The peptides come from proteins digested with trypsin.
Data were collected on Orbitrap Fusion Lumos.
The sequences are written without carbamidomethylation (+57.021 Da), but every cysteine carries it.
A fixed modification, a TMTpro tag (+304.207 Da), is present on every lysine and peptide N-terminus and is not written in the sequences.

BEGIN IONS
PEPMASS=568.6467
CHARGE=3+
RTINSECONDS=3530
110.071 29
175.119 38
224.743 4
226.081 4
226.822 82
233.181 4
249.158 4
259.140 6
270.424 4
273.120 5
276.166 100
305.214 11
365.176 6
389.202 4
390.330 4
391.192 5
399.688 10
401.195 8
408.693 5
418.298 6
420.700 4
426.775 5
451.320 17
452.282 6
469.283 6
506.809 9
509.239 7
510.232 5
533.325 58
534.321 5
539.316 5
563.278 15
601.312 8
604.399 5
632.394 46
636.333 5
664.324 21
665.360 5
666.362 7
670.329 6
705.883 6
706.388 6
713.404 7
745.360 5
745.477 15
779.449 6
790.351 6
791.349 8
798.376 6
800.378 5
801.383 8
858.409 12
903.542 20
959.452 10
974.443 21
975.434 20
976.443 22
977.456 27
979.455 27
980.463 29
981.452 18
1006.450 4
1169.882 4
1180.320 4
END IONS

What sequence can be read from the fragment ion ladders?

Precursor m/z = 568.6467, charge = 3+, neutral mass = 1702.918 Da.

y-ion series, C-terminus onward, starting at 19.018 (water plus a proton):
y1 175.119: +156.101 = R
y2 276.166: +101.047 = T
y3 391.192: +115.026 = possibly D
y5 563.278: +172.086 = tentatively A + T, order unknown
y6 664.324: +101.046 = T
y7 801.383: +137.059 = H
y8 858.409: +57.026 = G
y9 959.452: +101.043 = T
Remaining mass between the last y ion and MH+: 744.47 = residues not identified by this step

b ladder as read from the N-terminus, with a proton (1.007) as the base:
b1 418.298: +417.291 = L/I with the terminal +304.21
b2 533.325: +115.027 = D
b3 632.394: +99.069 = V
b4 745.477: +113.083 = L/I
b6 903.542: +158.065 = tentatively A + S, or G + T, order unknown

Combined: LDVLTGHT[172.086][115.026]TR. These steps give only the mass of each gap. L is written for L/I.

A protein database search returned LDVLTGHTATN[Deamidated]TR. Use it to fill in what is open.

172.086 = AT (calculated 172.085)
115.026 = N[Deamidated] (calculated 115.027)
The whole peptide comes to 1702.917 Da, against 1702.918 measured.

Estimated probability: 0.99
Peak assignments: y1 = 175.119, y2 = 276.166, y3 = 391.192, y5 = 563.278, y6 = 664.324, y7 = 801.383, y7(2+) = 401.195, y8 = 858.409, y9 = 959.452, b1 = 418.298, b2 = 533.325, b3 = 632.394, b4 = 745.477, b6 = 903.542, y2-NH3 = 259.140, y8-H2O(2+) = 420.700, b11-H2O(2+) = 705.883, a3 = 604.399, Imm-H = 110.071, cleaved tag = 305.214, b11-H2O(2+) iso1 = 706.388